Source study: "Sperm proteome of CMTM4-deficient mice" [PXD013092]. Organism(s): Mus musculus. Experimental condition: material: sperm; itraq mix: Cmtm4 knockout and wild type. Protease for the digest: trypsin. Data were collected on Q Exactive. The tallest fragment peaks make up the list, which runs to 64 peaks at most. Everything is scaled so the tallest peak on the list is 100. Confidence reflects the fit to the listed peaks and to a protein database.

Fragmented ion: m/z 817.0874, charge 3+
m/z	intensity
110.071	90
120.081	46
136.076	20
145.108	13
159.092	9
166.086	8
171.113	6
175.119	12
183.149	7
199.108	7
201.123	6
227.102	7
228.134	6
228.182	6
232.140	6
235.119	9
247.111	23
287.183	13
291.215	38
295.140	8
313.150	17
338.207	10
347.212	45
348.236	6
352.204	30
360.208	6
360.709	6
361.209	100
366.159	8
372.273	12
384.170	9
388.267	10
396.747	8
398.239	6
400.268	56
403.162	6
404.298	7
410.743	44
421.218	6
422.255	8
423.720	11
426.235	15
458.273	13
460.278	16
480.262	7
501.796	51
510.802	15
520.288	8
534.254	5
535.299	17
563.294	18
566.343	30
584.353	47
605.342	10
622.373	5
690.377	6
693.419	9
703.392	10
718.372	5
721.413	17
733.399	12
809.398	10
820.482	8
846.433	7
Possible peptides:
1. [iTRAQ4plex]-AALPSHVVTMLDNFPTNLHPM, probability 99%
Mods: an iTRAQ 4-plex tag on the N-terminus
From protein: Citrate synthase, mitochondrial (Cs, Q9CZU6)
Residues: 145-165
Taxon: Mus musculus
Peptide ends: one end was not made by the enzyme
Stretches of unproven order: A1-A2, P4-S5, M10-D12, N13-F14, P15-L18, P20-M21
Explained peaks: 110.071 [immonium H], 120.081 [immonium F], 145.108 [tag ion], 171.113 [int(PT-CO)], 199.108 [int(PT)], 201.123 [int(VT)], 228.134 [int(NL)], 235.119 [int(HP)], 247.111 [y2], 287.183 [b2], 295.140 [int(PTN-H2O)], 313.150 [int(PTN)], 352.204 [b6-H2O²⁺], 361.209 [b6²⁺], 366.159 [y3-H2O], 372.273 [a3], 384.170 [y3], 400.268 [b3], 410.743 [b7²⁺], 421.218 [int(PSHV)], 426.235 [int(PTNL)], 460.278 [b8²⁺], 501.796 [b9-H2O²⁺], 510.802 [b9²⁺], 520.288 [int(PSHVV)], 563.294 [int(PTNLH)], 566.343 [b5-H2O], 584.353 [b5], 690.377 [b12²⁺], 693.419 [a6], 721.413 [b6], 809.398 [y7], 820.482 [b7]